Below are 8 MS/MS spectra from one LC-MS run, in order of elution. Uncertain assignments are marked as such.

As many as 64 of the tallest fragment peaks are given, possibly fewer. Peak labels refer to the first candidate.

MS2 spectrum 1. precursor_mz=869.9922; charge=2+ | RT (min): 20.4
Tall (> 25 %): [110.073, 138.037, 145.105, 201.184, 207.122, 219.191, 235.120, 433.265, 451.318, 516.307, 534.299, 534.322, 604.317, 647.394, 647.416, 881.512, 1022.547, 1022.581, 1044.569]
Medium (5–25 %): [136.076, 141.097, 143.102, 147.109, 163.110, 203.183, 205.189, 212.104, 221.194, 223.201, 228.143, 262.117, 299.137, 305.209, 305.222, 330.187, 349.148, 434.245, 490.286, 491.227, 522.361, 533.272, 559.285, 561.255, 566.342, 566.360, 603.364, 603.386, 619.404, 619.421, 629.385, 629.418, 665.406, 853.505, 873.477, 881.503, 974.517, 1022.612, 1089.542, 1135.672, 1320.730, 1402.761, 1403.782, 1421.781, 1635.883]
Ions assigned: 451.318 -> y1, 522.361 -> y2, 1022.581 -> y8, 1135.672 -> y9, 491.227 -> b5, 604.317 -> b6, 1089.542 -> b11, 212.104 -> b3-H2O
Likeliest peptide: AASFNIIPSSTGAAK(itraq8), probability 75%; or something else, probability 25%
Neutral mass: 1737.970 Da

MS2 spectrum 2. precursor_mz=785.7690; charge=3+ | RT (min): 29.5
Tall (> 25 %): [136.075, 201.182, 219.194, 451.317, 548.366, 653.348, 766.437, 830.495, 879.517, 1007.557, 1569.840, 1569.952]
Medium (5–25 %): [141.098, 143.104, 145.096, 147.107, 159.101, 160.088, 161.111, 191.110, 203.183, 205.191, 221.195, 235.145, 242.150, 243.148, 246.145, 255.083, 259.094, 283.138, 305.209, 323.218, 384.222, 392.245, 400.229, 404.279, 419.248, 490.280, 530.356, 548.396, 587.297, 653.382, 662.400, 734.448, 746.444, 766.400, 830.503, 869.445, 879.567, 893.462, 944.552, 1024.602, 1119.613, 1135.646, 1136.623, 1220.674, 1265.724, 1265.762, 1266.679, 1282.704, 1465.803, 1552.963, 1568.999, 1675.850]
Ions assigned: 451.317 -> y1, 548.366 -> y2, 830.503 -> y5, 944.552 -> y6, 1220.674 -> y8, 419.248 -> b1, 653.348 -> b3, 766.437 -> b4, 879.517 -> b5, 1135.646 -> b7, 1282.704 -> b8, 530.356 -> y2-H2O, 1675.850 -> b12-H2O, 283.138 -> internal NPA, 136.075 -> imm Y, 305.209 -> intact tag
Likeliest peptide: (itraq8)-NAYILQQFENPANPK(itraq8), probability 99%
Chemical formula: C93[13C]14H167N27[15N]2O30
Mass error: +0.3 ppm
Explained intensity: 35%
Neutral mass: 2354.285 Da
Cleavage: one end was not made by the enzyme
Stretches of unproven order: A2-Y3, P11-N13

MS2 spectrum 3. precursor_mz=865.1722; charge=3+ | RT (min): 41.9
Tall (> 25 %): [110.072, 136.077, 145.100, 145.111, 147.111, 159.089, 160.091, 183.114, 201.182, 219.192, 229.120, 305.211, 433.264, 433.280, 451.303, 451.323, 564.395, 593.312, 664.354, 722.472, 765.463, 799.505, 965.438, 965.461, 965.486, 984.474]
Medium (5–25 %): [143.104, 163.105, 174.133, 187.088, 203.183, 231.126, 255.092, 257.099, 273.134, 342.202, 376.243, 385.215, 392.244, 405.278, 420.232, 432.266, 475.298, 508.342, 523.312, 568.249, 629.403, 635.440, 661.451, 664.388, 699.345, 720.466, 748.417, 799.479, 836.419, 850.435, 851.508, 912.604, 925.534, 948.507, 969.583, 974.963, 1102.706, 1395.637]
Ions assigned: 451.323 -> y1, 564.395 -> y2, 635.440 -> y3, 722.472 -> y4, 851.508 -> y5, 433.264 -> b1, 629.403 -> b3, 799.505 -> b5, 405.278 -> a1, 305.211 -> intact tag
Likeliest peptide: (itraq8)-QPVGIIGNN(deam)GILFNESALK(itraq8), probability 45%; or (itraq8)-QPVGIIGNNGILFNESALK(itraq8) isolated at M+1, probability 25%; or (itraq8)-QPVGIIGN(deam)NGILFNESALK(itraq8), probability 10%; or (itraq8)-QPVGIIGNNGILFN(deam)ESALK(itraq8), probability 5%
Either deamidation, or the instrument picked a heavier isotope.
Organism: Arachis hypogaea
Neutral mass: 2592.495 Da

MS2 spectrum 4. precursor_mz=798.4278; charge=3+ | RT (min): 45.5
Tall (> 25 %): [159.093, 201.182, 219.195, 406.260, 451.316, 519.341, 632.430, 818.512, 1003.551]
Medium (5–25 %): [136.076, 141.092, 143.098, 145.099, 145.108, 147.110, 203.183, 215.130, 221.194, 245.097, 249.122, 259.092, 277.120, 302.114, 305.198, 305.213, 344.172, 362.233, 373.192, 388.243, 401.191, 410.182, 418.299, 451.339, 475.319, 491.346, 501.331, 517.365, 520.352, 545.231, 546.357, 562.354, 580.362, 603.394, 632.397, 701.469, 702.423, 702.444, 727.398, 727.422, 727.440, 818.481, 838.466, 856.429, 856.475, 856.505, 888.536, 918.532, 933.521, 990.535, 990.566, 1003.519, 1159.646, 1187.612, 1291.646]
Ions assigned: 451.316 -> y1, 580.362 -> y2, 727.422 -> y3, 856.475 -> y4, 1003.551 -> y5, 1159.646 -> y7, 406.260 -> b1, 519.341 -> b2, 632.430 -> b3, 818.512 -> b4, 933.521 -> b5, 990.566 -> b6, 1291.646 -> b9, 562.354 -> y2-H2O, 838.466 -> y4-H2O, 501.331 -> b2-H2O, 491.346 -> a2, 245.097 -> internal PM(ox), 249.122 -> internal FE-CO, 277.120 -> internal FE, 302.114 -> internal WN(deam), 159.093 -> imm W, 305.213 -> intact tag
Likeliest peptide: (itraq8)-TIIWN(deam)GPM(ox)GVFEFEK(itraq8), probability 98%
Chemical formula: C98[13C]14H169N23[15N]2O30S
Mass error: +0.7 ppm
Explained intensity: 53%
Neutral mass: 2392.262 Da
Stretches of unproven order: P7-M8

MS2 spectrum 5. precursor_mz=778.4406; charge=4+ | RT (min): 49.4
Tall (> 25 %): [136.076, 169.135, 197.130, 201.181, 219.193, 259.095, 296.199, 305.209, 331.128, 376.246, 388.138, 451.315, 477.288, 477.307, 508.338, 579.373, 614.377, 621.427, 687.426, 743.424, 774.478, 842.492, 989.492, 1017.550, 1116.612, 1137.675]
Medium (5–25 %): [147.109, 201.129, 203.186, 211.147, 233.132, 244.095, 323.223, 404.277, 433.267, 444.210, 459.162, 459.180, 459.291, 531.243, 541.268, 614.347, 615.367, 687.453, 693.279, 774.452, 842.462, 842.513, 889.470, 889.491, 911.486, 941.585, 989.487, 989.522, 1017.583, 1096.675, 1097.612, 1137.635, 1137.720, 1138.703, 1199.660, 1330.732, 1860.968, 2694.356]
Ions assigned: 451.315 -> y1, 614.377 -> y2, 743.424 -> y3, 842.492 -> y4, 1137.675 -> y7, 376.246 -> b1, 477.307 -> b2, 687.426 -> b4, 774.478 -> b5, 889.491 -> b6, 1017.550 -> b7, 1116.612 -> b8, 1330.732 -> b10, 1860.968 -> b15, 459.291 -> b2-H2O, 1199.660 -> b9-H2O, 136.076 -> imm Y, 305.209 -> intact tag
Likeliest peptide: (itraq8)-ATPLSN(deam)QVTISLSNELPVVVEYK(itraq8), probability 98%
Chemical formula: C126[13C]14H232N32[15N]2O44
Mass error: -1.3 ppm
Explained intensity: 43%
Organism: Arachis hypogaea
Neutral mass: 3109.733 Da
Stretches of unproven order: P3-L4, T9-I10, S11-E15, P17-V19

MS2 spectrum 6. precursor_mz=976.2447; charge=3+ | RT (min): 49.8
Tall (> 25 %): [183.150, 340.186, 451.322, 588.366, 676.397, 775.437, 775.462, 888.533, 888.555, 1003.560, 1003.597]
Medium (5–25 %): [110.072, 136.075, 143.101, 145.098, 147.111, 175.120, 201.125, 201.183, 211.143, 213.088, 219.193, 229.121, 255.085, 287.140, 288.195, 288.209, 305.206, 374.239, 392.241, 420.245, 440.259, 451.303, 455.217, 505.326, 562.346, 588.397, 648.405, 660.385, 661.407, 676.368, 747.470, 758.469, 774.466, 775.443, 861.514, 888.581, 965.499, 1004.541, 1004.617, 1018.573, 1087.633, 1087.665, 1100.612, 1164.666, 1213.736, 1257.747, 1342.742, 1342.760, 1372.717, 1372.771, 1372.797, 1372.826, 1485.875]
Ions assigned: 451.322 -> y1, 588.366 -> y2, 758.469 -> y4, 1087.633 -> y7, 1257.747 -> y9, 1372.771 -> y10, 1485.875 -> y11, 392.241 -> b1, 505.326 -> b2, 562.346 -> b3, 676.397 -> b4, 775.462 -> b5, 888.555 -> b6, 1003.560 -> b7, 1100.612 -> b8, 1342.760 -> b10, 183.150 -> internal PI-CO, 201.125 -> internal IS, 211.143 -> internal PI, 213.088 -> internal DP, 340.186 -> internal PIE, 110.072 -> imm H
Likeliest peptide: (itraq8)-SLGNVIDPIEVIN(deam)GISLEGLHK(itraq8), probability 85%; or (itraq8)-SLGNVIDPIEVINGISLEGLHK(itraq8) isolated at M+1, probability 5%
Either deamidation, or the instrument picked a heavier isotope.
Chemical formula: C117[13C]14H220N32[15N]2O40
Mass error: +16.6 ppm
Explained intensity: 51%
Neutral mass: 2925.712 Da
Stretches of unproven order: I9-E10, G14-I15, S16-E18, G19-L20

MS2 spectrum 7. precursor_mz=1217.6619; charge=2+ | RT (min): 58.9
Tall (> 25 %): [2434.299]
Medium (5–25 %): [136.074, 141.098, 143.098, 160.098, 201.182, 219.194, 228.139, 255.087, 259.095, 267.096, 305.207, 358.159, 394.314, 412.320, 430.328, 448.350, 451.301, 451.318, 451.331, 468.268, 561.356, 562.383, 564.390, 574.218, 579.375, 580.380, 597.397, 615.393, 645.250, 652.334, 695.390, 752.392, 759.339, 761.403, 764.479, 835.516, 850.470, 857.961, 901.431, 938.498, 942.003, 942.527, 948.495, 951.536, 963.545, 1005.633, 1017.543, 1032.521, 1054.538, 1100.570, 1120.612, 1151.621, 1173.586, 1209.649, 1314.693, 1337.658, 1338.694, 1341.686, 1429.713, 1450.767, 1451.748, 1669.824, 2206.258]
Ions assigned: 451.318 -> y1, 764.479 -> y4, 835.516 -> y5, 1005.633 -> y7, 468.268 -> b1, 695.390 -> b3, 1054.538 -> b6, 1314.693 -> b8, 1429.713 -> b9, 136.074 -> imm Y
Likeliest peptide: (itraq8)-YLNTEEFIDAVAAELK(itraq8), probability 90%
Chemical formula: C97[13C]14H176N24[15N]2O34
Mass error: -6.6 ppm
Explained intensity: 13%
Organism: Arachis hypogaea
Neutral mass: 2433.309 Da
Cleavage: one end was not made by the enzyme
Stretches of unproven order: L2-N3, T4-E6, F7-I8, A10-V11, A13-L15

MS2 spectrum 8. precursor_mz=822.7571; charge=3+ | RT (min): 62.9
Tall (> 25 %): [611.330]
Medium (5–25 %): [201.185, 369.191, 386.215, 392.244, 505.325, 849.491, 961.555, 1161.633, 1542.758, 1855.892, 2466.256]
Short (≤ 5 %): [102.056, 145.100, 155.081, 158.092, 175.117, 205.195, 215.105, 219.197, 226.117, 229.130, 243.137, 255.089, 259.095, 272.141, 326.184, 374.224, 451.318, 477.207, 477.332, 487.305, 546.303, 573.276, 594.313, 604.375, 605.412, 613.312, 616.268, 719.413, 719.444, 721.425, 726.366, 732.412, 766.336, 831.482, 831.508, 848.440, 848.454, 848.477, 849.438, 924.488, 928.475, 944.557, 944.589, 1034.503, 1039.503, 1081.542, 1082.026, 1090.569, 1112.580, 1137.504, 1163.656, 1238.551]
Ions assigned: 175.117 -> y1, 386.215 -> y4, 611.330 -> y6, 726.366 -> y7, 924.488 -> y9, 1039.503 -> y10, 392.244 -> b1, 505.325 -> b2, 719.413 -> b4, 848.477 -> b5, 961.555 -> b6, 1112.580 -> b7, 1542.758 -> b11, 1855.892 -> b14, 158.092 -> y1-NH3, 369.191 -> y4-NH3, 477.332 -> a2, 2466.256 -> prec, 155.081 -> internal PG, 226.117 -> internal PQ, 102.056 -> imm E
Likeliest peptide: (itraq8)-SIVDELEAMLDVVDPQPGGR with a sodium ion in place of a proton (+21.982 Da); the site is not settled, probability 90%
Neutral mass: 2465.249 Da

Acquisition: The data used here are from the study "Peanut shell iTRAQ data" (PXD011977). The analysed material came from Arachis hypogaea. Sample details: run type: fraction series; material: shell; extract: high-pH reversed-phase peptide fraction; itraq channels: mixed treatment conditions. Digestion of the proteins employed trypsin. The mass spectrometer was TripleTOF 5600.